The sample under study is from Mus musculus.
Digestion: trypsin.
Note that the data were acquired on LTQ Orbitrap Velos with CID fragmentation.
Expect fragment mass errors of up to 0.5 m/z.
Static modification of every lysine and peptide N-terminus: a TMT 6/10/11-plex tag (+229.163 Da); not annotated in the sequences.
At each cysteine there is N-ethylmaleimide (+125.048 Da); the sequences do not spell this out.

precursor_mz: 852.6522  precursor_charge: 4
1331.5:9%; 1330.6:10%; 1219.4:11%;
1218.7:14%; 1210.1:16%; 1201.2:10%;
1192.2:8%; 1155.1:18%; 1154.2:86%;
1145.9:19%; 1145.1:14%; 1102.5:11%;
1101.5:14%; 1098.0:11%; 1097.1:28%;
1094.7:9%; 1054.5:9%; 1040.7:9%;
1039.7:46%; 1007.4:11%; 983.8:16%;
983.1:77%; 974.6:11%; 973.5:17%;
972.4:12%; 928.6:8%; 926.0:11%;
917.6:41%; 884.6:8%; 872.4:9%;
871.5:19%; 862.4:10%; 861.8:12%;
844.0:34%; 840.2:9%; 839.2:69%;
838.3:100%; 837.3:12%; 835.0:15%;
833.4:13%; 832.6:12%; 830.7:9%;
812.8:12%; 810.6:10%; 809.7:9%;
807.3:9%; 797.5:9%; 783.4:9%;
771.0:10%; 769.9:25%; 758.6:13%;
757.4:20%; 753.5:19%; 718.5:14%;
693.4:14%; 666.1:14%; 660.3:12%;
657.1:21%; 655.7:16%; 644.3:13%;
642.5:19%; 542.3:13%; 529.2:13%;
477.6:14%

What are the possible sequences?
LWLDNTENDLNQGDDHGFSPLHWACR 99%

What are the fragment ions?
529.2: b2
642.5: b3
660.3: y4
718.5: y11^2
757.4: b4
758.6: b4 M+1
797.5: y5
833.4: y13^2
871.5: b5
872.4: b5 M+1
926.0: y15^2
972.4: b6
983.1: y16^2
1007.4: y7
1039.7: y17^2
1097.1: y18^2
1101.5: b7
1102.5: b7 M+1
1154.2: y19^2
1201.2: b19^2
1218.7: y20^2
1330.6: b9
1331.5: b9 M+1

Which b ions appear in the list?
b2, b3, b4, b5, b6, b7, b9 and b19.